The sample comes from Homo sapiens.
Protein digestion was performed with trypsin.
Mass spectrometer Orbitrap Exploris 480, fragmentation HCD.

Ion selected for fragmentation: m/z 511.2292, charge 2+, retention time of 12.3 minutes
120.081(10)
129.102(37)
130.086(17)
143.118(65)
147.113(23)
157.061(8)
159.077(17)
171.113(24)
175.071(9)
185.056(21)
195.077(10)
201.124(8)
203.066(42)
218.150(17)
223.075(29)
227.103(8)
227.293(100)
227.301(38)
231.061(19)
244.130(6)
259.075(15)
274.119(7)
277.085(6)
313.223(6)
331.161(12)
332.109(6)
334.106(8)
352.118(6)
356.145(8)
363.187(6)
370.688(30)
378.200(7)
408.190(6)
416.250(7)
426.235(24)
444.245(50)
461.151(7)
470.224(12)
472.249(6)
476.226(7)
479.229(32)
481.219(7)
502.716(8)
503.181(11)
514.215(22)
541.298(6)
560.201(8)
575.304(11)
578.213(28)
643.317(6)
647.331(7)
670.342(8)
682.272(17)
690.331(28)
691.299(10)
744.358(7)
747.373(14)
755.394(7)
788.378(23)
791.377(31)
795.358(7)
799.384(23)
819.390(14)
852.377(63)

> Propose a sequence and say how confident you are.
SDKLPEEM[Oxidation]G (prob. 99%)

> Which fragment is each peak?
b4: 444.245
b2: 203.066
parent-CH4SO++: 479.229
y2: 223.075
y5: 578.213
b4-H2O: 426.235
b7: 799.384
y5-CH4SO: 514.215
b2-H2O: 185.056
y2-CH4SO: 159.077
y7: 819.390
b3: 331.161
int. PEEM[Oxidation]: 503.181
y6: 691.299
a2: 175.071
y5-H2O: 560.201
y3-H2O: 334.106
int. PEE: 356.145
b6: 670.342
parent-NH3++: 502.716
a4: 416.250
y7-CH4SO: 755.394
b5: 541.298
y3: 352.118

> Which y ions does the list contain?
y2, y3, y5, y6 and y7.

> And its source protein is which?
Cell surface glycoprotein MUC18 (MCAM, P43121), residues 614 to 622.

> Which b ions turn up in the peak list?
b2, b3, b4, b5, b6 and b7.